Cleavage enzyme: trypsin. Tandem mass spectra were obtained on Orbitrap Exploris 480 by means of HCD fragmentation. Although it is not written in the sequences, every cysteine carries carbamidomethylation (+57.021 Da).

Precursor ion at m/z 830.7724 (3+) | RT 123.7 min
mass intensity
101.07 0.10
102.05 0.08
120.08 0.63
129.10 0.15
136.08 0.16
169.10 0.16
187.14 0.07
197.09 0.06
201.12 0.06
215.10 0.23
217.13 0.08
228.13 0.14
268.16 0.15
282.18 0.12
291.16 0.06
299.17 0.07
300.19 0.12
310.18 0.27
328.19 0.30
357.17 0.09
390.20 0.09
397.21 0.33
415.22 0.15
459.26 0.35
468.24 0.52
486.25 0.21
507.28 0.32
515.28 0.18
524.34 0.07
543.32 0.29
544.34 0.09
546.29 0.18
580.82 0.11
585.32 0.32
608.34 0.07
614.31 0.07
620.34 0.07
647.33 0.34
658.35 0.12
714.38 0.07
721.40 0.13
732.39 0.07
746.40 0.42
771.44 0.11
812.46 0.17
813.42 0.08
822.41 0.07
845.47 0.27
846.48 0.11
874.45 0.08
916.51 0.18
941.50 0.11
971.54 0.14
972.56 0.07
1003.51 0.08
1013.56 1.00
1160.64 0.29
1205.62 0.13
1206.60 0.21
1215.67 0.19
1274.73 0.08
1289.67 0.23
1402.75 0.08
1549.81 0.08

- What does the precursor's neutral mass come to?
  2489.295 Da [(m/z − 1.00728) × 3].

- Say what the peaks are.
  291.16 (y3 +SGK), 459.26 (y5 +PA), 546.29 (y6 +S), 647.33 (y7 +T), 746.40 (y8 +V), 845.47 (y9 +V), 916.51 (y10 +A), 1013.56 (y11 +P), 507.28 (y11^2), 1160.64 (y12 +F), 580.82 (y12^2), 1289.67 (y13 +E), 1402.75 (y14 +L), 1549.81 (y15 +F), 215.10 (b2 +[Acetyl]-AT), 328.19 (b3 +I), 415.22 (b4 +S), 486.25 (b5 +A), 585.32 (b6 +V), 812.46 (b8 +QV), 941.50 (b9 +E), 129.10 (y1-18), 197.09 (b2-18), 310.18 (b3-18), 397.21 (b4-18), 468.24 (b5-18), 300.19 (a3), 169.10 (PA internal), 201.12 (IS internal), 228.13 (VQ internal), 268.16 (PAV internal), 299.17 (AVQ internal), 357.17 (QVE internal), 390.20 (EFL internal), 101.07 (Imm-Q), 102.05 (Imm-E), 120.08 (Imm-F)

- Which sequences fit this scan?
  1) [Acetyl]-ATISAVQVEFLEFPAVVTSPASGK	0.99

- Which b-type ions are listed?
  b2, b3, b4, b5, b6, b8 and b9.

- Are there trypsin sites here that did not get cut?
  Count: 0.

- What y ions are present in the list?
  y3, y5, y6, y7, y8, y9, y10, y11, y12, y13, y14 and y15.

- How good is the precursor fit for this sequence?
  Since the calculated m/z is 830.7757, the error works out to -4.0 ppm.